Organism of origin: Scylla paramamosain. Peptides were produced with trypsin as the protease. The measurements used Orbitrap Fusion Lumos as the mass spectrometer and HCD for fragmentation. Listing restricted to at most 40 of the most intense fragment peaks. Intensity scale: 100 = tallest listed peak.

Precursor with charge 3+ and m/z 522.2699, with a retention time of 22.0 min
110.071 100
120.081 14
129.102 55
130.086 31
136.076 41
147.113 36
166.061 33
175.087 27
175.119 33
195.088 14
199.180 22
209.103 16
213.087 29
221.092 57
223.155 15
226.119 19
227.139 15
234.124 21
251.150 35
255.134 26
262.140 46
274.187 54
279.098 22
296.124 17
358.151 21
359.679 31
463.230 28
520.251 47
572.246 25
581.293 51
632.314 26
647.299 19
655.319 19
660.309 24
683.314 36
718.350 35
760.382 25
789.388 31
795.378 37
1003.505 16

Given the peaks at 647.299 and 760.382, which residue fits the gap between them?
Measured gap 113.083 versus residue mass 113.084: a match to leucine or isoleucine (L/I).

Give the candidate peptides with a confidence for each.
1. IHPDVDKLEEDVR (0.99)

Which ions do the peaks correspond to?
ion	m/z
y(1)	175.119
y(2)	274.187
y(5)	647.299
y(6)	760.382
y(8)	1003.505
b(2)	251.150
b(4)	463.230
a(2)	223.155
immonium H	110.071

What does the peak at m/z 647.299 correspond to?
m/z 647.299 corresponds to y(5), i.e. the last 5 residues (EEDVR), charge 1+.

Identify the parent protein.
Microtubule-actin cross-linking factor 1 (O3P69_011965, A0AAW0SK90), residues 281 to 293.

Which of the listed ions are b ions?
b2 and b4.